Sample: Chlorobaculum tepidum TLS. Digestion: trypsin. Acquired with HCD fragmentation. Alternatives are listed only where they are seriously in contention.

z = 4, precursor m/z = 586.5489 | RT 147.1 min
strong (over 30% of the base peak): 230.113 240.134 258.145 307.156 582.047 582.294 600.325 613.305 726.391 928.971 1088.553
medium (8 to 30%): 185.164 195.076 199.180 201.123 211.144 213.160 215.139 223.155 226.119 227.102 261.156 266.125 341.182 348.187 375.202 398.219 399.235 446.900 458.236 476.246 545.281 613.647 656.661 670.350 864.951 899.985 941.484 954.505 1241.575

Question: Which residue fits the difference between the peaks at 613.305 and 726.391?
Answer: The spacing of 113.086 matches leucine or isoleucine (L/I), whose residue mass is 113.084.

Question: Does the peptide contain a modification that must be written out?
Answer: No modifications to list.

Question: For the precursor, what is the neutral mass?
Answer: Applying (m/z − 1.00728) × 4 yields 2342.166 Da.

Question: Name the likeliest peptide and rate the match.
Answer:
- EKTQEEIFHIFNTLHQSNK [secure, 99%]

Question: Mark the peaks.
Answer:
613.31 y5
240.13 b2-H2O
1088.55 y9
258.15 b2
726.39 y6
582.05 precursor-H2O^4
230.11 y4-NH3^2
582.29 precursor-NH3^4
307.16 y5^2
928.97 y15^2
476.25 y4
348.19 y3
266.13 int(HQ)
398.22 int(IFH)
215.14 int(TL)
261.16 y2
341.18 b3-H2O
941.48 y8
446.90 y11^3
375.20 int(IFN)
458.24 y4-H2O

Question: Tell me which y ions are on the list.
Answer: y2, y3, y4, y5, y6, y8, y9, y11 and y15.

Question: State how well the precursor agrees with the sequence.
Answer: The expected m/z is 586.5487, making the error +0.4 ppm.